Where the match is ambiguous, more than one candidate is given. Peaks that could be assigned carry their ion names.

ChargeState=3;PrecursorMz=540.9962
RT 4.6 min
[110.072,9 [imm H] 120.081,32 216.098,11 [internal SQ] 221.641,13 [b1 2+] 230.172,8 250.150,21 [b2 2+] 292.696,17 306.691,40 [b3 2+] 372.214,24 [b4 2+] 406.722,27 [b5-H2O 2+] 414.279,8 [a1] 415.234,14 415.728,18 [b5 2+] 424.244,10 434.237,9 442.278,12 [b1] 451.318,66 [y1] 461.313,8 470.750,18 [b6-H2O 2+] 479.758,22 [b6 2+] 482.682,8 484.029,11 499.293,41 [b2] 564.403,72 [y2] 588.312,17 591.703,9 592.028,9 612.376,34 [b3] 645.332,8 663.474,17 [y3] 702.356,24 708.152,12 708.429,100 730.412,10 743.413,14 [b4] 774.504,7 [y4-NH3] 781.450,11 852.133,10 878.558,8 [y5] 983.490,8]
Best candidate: (tmtpro)-HGLMSQVIK(tmtpro) (confident, 99%)
PTMs: a TMTpro tag on the N-terminus and a TMTpro tag on K9
Formula: C60[13C]14H127N15[15N]4O18S
Calculated monoisotopic mass: 1619.9678 Da
Precursor error: -0.7 ppm
Share of listed intensity explained: 59%
Bonds covered: 8 of 8
Protein: COP9 signalosome complex subunit 5 (COPS5, Q92905)
Protein positions: 316-324
Organism: Homo sapiens
Neutral mass: 1619.967 Da
Peptide ends: one end was not made by the enzyme

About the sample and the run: Taxon: Homo sapiens. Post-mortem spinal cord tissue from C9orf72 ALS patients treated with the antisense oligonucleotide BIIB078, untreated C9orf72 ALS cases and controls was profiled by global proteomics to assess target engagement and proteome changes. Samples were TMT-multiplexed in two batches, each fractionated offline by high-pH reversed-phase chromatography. Sample details: run type: fraction series; material: spinal cord tissue; extract: high-pH reversed-phase peptide fraction; fraction: 23. Proteins were subjected to digestion with trypsin. Fragmentation: HCD; instrument: Orbitrap Astral.